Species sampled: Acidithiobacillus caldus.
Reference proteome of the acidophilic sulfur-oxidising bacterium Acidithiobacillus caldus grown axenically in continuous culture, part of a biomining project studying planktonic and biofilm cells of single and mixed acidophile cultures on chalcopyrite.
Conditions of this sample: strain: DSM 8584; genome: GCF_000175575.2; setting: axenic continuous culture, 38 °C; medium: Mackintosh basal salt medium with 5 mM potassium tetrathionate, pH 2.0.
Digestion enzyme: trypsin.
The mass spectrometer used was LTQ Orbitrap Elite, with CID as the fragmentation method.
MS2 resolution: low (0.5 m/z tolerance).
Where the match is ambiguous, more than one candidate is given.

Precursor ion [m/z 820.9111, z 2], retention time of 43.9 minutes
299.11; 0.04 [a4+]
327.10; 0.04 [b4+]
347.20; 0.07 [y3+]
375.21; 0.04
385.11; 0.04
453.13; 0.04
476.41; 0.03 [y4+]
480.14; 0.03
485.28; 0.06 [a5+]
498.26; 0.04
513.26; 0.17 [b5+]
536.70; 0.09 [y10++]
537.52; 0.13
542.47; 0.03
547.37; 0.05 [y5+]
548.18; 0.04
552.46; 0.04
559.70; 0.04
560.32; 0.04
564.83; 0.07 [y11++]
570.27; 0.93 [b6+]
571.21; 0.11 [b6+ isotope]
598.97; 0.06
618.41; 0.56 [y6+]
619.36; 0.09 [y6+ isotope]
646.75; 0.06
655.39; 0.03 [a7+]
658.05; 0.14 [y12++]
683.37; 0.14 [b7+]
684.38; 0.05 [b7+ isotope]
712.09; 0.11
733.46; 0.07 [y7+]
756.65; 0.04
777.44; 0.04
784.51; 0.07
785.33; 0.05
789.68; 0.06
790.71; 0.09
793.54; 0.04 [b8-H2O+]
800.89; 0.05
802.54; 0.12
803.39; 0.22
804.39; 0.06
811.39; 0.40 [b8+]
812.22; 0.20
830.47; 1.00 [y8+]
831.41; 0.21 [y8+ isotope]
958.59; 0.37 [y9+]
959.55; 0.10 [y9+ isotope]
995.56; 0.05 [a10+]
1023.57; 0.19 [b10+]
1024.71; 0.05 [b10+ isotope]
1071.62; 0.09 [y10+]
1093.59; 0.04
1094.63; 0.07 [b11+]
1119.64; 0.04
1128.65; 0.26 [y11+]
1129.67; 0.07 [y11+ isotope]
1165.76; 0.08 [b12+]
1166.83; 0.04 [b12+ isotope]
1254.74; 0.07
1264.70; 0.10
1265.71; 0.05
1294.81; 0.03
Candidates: {"[Gln->pyro-Glu]-QSGAWGLKPDAAEATR": "99%"}
Modified residues: cyclisation to pyroglutamate on the N-terminus | Molecular formula: C71H109N21O24 | Precursor error: +7.4 ppm | Intensity explained: 74%